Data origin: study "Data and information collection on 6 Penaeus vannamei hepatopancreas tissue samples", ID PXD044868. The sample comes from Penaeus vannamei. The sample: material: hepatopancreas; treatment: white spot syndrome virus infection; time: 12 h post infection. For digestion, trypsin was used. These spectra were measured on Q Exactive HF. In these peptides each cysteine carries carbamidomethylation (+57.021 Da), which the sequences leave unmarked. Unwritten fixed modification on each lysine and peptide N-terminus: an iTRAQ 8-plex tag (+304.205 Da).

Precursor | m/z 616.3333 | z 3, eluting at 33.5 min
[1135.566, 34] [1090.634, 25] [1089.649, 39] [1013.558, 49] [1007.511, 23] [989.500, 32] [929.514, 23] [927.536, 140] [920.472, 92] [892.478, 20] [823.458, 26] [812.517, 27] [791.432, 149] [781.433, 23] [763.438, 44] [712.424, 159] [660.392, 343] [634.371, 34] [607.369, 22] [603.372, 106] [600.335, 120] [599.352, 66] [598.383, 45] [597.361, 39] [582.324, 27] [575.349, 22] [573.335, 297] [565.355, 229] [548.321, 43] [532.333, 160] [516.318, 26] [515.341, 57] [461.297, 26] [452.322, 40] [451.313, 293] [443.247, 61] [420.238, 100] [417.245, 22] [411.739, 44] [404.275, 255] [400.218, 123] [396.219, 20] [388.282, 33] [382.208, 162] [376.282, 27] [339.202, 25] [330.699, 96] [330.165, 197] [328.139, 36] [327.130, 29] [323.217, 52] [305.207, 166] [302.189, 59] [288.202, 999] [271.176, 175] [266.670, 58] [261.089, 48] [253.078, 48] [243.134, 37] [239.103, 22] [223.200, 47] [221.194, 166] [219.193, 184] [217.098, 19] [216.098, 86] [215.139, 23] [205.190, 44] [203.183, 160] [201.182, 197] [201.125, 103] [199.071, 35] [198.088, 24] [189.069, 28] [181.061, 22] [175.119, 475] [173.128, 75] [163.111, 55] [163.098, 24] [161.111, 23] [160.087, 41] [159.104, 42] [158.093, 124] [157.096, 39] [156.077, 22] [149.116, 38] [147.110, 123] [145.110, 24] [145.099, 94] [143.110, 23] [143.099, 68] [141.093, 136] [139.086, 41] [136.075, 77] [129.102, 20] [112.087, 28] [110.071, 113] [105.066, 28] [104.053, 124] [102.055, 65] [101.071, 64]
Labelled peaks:
451.31  y1 +K
565.36  y2 +N
712.42  y3 +F
404.28  b1 +V
532.33  b2 +Q
603.37  b3 +A
660.39  b4 +G
791.43  b5 +M
920.47  b6 +E
1007.51  b7 +S
1135.57  b8 +Q
548.32  y2-NH3
823.46  y4-NH3
989.50  b7-H2O
376.28  a1
763.44  a5
892.48  a6
101.07  immonium Q
102.06  immonium E
104.05  immonium M
305.21  cleaved tag
Potential peptides:
1) VQAGMESQFNK: 0.99
PTMs: only the fixed ones | Formula: C66[13C]14H131N21[15N]2O24S | Precursor mass error: -4.7 ppm | Neutral mass: 1845.978 Da | Cleavage: one end was not made by the enzyme | Order not fixed by the main ion series: none